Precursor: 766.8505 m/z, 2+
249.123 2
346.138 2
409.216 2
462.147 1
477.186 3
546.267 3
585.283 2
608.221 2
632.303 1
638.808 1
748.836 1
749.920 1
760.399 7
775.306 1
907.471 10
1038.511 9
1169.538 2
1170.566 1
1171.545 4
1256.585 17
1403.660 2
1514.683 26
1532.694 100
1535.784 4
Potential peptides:
1. EFSMMFK[+86.0368]HFDK | 0.85
2. anything else | 0.15
Explained intensity: 79%; Backbone bonds with an ion: 8 of 10; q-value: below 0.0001; Source protein: Spectrin alpha chain, non-erythrocytic 1 (Sptan1, P16546); Residues: 2327-2337; Observed mass: 1531.686 Da; Order taken from the database: F9-K11
Peaks accounted for:
* 1532.69 = prec
* 1256.59 = y(9)
* 907.47 = y(6)
* 1038.51 = y(7)
* 760.40 = y(5)
* 546.27 = y(4)
* 477.19 = b(4)-H2O
* 1403.66 = y(10)
* 585.28 = y(8)²⁺
* 1169.54 = y(8)
* 346.14 = b(3)-H2O
* 409.22 = y(3)
* 249.12 = a(2)
* 608.22 = b(5)-H2O

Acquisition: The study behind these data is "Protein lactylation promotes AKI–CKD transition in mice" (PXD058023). Sample: Mus musculus. Experimental condition: material: kidney. The digesting enzyme was trypsin. Source instrument: timsTOF Pro. The software merged each recognised isotope cluster into one peak at charge 1.